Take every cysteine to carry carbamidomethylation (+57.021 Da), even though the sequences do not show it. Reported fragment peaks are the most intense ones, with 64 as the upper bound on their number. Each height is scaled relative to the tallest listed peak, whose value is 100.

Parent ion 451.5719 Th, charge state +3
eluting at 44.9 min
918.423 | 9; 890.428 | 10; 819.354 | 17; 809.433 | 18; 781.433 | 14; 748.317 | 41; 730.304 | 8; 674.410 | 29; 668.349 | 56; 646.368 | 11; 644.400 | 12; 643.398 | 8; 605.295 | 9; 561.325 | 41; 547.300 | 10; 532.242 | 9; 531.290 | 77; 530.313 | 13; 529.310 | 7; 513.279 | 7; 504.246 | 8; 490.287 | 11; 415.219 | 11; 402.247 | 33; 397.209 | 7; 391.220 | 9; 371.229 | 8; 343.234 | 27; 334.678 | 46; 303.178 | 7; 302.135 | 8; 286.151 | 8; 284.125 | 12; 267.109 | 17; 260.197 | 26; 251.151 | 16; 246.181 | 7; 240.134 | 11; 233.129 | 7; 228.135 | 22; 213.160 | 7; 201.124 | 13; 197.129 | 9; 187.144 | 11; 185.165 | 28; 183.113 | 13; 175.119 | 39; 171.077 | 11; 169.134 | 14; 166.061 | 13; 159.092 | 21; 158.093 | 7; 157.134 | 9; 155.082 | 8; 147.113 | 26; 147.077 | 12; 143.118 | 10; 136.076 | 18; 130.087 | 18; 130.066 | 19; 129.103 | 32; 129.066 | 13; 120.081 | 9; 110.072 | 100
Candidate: KHDNWDLTPVK
Estimated probability: 90%
PTMs: none; Precursor error: +4.0 ppm; From protein: Serum paraoxonase/lactonase 3 (Pon3, Q62087); Residues whose order the peaks leave open: K1-T8
Annotation: 147.113 is y1; 246.181 is y2; 343.234 is y3; 129.103 is y1-H2O; 130.087 is y1-NH3; 110.072 is imm H; 159.092 is imm W

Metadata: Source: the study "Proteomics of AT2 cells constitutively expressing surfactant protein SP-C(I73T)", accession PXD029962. Source species: Mus musculus. Sample conditions: strain: C57BL/6J; material: isolated lung alveolar type 2 cells; genotype: Sftpc I73T knock-in with Emc3 deletion in AT2 cells (I73T/CreERT;Emc3 flox/flox). Digestion was done with trypsin. Data were collected with HCD fragmentation on Q Exactive HF.